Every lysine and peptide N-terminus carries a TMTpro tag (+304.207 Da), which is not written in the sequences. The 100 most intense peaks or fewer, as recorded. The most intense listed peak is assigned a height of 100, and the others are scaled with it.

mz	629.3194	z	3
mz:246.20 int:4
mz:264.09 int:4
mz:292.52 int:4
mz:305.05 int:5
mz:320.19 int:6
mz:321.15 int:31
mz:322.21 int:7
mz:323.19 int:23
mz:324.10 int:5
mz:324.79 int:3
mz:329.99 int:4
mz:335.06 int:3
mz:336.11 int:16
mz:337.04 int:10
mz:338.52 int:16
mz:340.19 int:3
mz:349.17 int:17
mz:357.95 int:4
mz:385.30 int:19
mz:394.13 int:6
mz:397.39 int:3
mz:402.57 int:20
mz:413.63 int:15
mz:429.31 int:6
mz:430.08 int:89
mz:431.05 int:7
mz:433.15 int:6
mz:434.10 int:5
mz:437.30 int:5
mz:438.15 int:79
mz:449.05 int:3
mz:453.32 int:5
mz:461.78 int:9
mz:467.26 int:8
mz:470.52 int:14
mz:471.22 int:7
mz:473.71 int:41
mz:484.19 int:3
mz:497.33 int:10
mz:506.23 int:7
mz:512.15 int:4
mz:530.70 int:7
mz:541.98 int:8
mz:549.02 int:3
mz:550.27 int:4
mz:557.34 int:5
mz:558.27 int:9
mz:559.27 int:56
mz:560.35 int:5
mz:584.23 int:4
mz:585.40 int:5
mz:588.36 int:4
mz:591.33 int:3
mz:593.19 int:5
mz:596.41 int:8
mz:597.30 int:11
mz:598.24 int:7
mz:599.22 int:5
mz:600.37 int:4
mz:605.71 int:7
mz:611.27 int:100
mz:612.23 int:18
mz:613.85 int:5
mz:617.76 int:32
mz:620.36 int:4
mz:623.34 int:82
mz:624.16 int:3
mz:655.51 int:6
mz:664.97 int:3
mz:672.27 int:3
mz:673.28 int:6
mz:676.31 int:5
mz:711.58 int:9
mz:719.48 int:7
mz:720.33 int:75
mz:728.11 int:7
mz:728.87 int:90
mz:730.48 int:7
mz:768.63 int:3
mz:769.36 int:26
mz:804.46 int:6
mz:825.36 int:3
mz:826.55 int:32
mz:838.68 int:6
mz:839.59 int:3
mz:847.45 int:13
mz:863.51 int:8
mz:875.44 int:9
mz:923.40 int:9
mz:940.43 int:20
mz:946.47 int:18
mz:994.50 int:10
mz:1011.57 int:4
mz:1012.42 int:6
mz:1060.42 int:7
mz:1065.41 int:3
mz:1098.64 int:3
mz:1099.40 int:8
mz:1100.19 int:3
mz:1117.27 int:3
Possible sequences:
#1 ENQQAANGPNQPSAR [99%]
PTMs: only the fixed ones | Mass error: +0.0 ppm | Explained intensity: 45% | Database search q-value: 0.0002 | Observed mass: 1884.936 Da
Interpreted peaks: 246.20 is y2 | 430.08 is y4 | 558.27 is y5 | 672.27 is y6 | 769.36 is y7 | 385.30 is y7^2 | 826.55 is y8 | 413.63 is y8^2 | 940.43 is y9 | 470.52 is y9^2 | 1011.57 is y10 | 506.23 is y10^2 | 541.98 is y11^2 | 676.31 is b3 | 804.46 is b4 | 875.44 is b5 | 946.47 is b6 | 473.71 is b6^2 | 1060.42 is b7 | 559.27 is b8^2 | 728.87 is b11^2 | 923.40 is y9-NH3 | 461.78 is y9-H2O^2 | 497.33 is y10-H2O^2 | 847.45 is a5 or b14-H2O^2 | 623.34 is p-H2O^3 | 431.05 is y4 M+1

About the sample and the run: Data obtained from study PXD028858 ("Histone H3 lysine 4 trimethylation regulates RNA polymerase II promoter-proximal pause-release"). Species: Mus musculus. Sample conditions: strain: E14 embryonic stem cells, DPY30-mAID; material: cells; extract: immunoprecipitate; mixed conditions: vehicle (DMSO) 0 h and auxin 8 h; anti-RNA polymerase II and IgG control pull-downs. The proteins were cleaved with trypsin. Fragmentation by CID; spectra measured on Orbitrap Fusion Lumos. MS2 resolution: low (0.5 m/z tolerance).